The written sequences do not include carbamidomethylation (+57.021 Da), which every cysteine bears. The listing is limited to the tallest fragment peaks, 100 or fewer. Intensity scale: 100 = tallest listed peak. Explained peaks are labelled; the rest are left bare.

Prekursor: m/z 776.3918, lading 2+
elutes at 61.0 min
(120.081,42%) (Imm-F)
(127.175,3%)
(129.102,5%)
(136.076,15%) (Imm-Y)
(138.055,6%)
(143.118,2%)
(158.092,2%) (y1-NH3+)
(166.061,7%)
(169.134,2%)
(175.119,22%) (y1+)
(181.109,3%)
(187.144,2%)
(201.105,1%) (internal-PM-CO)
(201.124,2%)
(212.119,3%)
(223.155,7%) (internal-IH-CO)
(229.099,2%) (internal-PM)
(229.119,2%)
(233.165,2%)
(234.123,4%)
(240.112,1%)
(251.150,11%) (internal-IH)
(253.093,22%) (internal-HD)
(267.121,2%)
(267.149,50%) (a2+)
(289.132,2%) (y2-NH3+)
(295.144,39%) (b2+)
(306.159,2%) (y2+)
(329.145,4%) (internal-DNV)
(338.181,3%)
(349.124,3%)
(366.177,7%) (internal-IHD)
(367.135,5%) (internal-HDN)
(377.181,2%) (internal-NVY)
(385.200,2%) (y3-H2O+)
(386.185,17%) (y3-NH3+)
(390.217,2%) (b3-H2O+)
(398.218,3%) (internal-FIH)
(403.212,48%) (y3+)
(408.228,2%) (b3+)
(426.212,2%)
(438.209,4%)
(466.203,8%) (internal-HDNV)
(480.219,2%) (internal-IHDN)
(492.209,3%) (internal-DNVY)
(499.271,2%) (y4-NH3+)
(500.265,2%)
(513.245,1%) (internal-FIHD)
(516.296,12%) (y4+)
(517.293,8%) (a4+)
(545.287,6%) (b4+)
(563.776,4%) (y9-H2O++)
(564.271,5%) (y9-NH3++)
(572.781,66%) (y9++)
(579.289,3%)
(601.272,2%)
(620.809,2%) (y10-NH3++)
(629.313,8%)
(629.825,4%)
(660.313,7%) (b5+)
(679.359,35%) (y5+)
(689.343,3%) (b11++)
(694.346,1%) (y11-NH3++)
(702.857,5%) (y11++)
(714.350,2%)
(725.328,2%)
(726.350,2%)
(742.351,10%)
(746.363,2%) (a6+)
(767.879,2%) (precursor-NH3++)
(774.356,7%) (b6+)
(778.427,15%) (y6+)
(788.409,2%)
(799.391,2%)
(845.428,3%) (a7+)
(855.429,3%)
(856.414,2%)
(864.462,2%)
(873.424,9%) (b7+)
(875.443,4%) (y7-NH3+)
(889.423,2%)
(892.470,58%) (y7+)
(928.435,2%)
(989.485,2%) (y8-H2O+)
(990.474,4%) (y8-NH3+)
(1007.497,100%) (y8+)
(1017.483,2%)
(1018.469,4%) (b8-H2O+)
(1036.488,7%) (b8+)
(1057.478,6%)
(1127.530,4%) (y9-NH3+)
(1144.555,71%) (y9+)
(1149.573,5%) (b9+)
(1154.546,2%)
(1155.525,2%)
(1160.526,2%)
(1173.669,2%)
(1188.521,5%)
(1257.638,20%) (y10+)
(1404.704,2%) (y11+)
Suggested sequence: FFIHDNVYIPMR (almost certain)
Theoretical neutral mass: 1550.7704 Da
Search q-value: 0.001
Observed mass: 1550.769 Da
Cleavage: one end was not made by the enzyme

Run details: Sample details: organism: Metallosphaera javensis; material: whole cells; treatment: none (host monoculture). Protease: trypsin. Precursors were fragmented using HCD; instrument: Orbitrap Exploris 480.